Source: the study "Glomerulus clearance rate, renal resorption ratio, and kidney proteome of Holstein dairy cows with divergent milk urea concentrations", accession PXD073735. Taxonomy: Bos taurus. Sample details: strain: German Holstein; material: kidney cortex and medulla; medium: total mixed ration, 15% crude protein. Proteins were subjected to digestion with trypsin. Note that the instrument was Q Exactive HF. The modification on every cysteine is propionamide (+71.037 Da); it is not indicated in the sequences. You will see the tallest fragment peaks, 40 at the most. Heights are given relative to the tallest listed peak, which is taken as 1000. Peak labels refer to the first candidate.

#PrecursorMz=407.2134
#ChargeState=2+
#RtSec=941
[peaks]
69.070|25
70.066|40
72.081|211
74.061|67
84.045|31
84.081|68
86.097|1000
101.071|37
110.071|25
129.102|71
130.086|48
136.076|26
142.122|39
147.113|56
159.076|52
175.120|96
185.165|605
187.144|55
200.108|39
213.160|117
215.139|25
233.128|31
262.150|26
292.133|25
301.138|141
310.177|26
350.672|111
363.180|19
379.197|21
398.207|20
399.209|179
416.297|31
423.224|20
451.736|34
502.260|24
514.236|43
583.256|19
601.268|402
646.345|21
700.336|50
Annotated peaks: 175.120 (y1 +R) | 262.150 (y2 +S) | 399.209 (y3 +H) | 514.236 (y4 +D) | 601.268 (y5 +S) | 301.138 (y5^2) | 700.336 (y6 +V) | 350.672 (y6^2) | 213.160 (b2 +LV) | 583.256 (y5-H2O) | 292.133 (y5-H2O^2) | 185.165 (a2) | 398.207 (p-H2O^2) | 72.081 (V immonium) | 86.097 (L/I immonium) | 110.071 (H immonium)
Rank 1: LVSDHSR
P(correct): 99%
Calculated monoisotopic mass: 812.4141 Da; Intensity explained: 77%; Protein: Acyl-coenzyme A synthetase ACSM1, mitochondrial (ACSM1, Q9BEA2); Measured neutral mass: 812.412 Da; Peptide ends: one end was not made by the enzyme; Residues whose order the peaks leave open: none